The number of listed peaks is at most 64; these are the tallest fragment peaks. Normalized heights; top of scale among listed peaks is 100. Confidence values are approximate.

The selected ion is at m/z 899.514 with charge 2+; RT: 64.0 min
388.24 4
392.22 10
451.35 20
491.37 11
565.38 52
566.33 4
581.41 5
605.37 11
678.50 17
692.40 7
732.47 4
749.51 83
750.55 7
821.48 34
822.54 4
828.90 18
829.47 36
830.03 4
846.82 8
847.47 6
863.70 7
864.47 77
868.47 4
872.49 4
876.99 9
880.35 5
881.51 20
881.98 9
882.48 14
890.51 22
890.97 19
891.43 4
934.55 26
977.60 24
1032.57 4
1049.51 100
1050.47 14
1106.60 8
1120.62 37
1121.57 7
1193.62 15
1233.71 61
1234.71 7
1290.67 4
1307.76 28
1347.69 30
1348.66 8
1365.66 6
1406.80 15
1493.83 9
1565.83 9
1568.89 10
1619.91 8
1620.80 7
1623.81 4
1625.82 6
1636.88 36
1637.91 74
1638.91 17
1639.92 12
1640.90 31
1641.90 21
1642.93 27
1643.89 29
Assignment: [+304.2071]-SVNSEIDAINK[+304.2071]
Conf.: 99%
Other candidates: none
Theoretical neutral mass: 1797.0129 Da
Share of listed intensity explained: 62%
Cleavages seen: 10 of 10
Protein: Solute-binding protein family 5 domain-containing protein (KY5_5282, A0A291QES0)
Protein positions: 502-512
Order taken from the database: none
Fragment matches:
388.24 4 n/a
392.22 10 b(1)
451.35 20 y(1)
491.37 11 b(2)
565.38 52 y(2)
566.33 4 y(2) isotope
581.41 5 n/a
605.37 11 b(3)
678.50 17 y(3)
692.40 7 b(4)
732.47 4 y(4)-NH3
749.51 83 y(4)
750.55 7 y(4) isotope
821.48 34 b(5)
822.54 4 b(5) isotope
828.90 18 n/a
829.47 36 n/a
830.03 4 n/a
846.82 8 n/a
847.47 6 y(5)-NH3
863.70 7 n/a
864.47 77 y(5)
868.47 4 n/a
872.49 4 n/a
876.99 9 n/a
880.35 5 n/a
881.51 20 n/a
881.98 9 n/a
882.48 14 n/a
890.51 22 precursor-H2O++
890.97 19 n/a
891.43 4 n/a
934.55 26 b(6)
977.60 24 y(6)
1032.57 4 b(7)-NH3
1049.51 100 b(7)
1050.47 14 b(7) isotope
1106.60 8 y(7)
1120.62 37 b(8)
1121.57 7 b(8) isotope
1193.62 15 y(8)
1233.71 61 b(9)
1234.71 7 b(9) isotope
1290.67 4 y(9)-NH3
1307.76 28 y(9)
1347.69 30 b(10)
1348.66 8 b(10) isotope
1365.66 6 n/a
1406.80 15 y(10)
1493.83 9 n/a
1565.83 9 n/a
1568.89 10 n/a
1619.91 8 n/a
1620.80 7 n/a
1623.81 4 n/a
1625.82 6 n/a
1636.88 36 n/a
1637.91 74 n/a
1638.91 17 n/a
1639.92 12 n/a
1640.90 31 n/a
1641.90 21 n/a
1642.93 27 n/a
1643.89 29 n/a

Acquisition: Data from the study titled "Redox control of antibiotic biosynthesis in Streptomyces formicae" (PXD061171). Species of origin: Streptomyces formicae. The sample: material: whole-cell biomass; medium: SFM agar; time: 5 days growth. The protease here was trypsin. Spectra from Orbitrap Eclipse, fragmentation method CID. Fragment masses are of low resolution, good to about 0.5 m/z.